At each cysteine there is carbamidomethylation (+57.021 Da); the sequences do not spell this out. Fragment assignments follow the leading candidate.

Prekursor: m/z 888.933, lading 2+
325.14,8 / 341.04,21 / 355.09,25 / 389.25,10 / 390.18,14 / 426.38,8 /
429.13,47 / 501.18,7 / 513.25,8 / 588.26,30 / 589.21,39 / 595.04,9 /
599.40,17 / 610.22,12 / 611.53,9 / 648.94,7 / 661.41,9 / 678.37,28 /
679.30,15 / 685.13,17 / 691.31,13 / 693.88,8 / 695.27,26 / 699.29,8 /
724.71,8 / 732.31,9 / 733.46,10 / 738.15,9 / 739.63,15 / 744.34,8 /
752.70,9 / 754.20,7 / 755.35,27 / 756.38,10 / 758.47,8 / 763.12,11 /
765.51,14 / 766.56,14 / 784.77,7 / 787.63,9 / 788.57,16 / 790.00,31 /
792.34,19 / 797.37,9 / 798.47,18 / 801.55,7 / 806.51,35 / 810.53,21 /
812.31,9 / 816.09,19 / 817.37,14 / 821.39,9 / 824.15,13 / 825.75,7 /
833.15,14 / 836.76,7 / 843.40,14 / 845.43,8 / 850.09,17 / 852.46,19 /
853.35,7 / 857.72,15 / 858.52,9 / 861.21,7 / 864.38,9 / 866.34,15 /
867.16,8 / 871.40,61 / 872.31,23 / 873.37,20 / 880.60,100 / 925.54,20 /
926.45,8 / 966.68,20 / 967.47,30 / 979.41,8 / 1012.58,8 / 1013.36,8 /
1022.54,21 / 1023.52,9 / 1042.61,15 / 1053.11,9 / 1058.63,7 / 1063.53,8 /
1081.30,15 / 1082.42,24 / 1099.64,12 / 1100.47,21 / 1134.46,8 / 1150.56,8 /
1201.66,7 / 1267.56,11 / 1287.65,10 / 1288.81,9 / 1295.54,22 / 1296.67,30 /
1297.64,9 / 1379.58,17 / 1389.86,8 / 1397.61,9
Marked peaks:
b15 2+ 806.51
y6 678.37
b6 755.35
b10-NH3 1082.42
b12 1295.54
y10 1022.54
b8 925.54
y8 852.46
b13-NH3 1379.58
y6 isotope 679.30
y7 765.51
y12 1287.65
b6 isotope 756.38
b3 389.25
y10 isotope 1023.52
y12 isotope 1288.81
b7 812.31
b9 1012.58
b8 isotope 926.45
y11 1150.56
y8 isotope 853.35
Interpretation: CEVTHQGLSSPVTKSF (confident, 99%)
Modifications: only the fixed ones
Share of listed intensity explained: 21%
Specificity: one end was not made by the enzyme
Order not fixed by the main ion series: C1-V3, P11-V12, T13-S15

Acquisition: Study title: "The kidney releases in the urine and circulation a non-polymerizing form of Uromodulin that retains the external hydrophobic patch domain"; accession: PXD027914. Sampled organism(s): Homo sapiens. Sample details: method: Orbitrap Fusion Lumos, chymotrypsin digest, CID. Proteins were cut into peptides with chymotrypsin. Frag. method: CID. The fragment scans are low resolution (about ±0.5 m/z).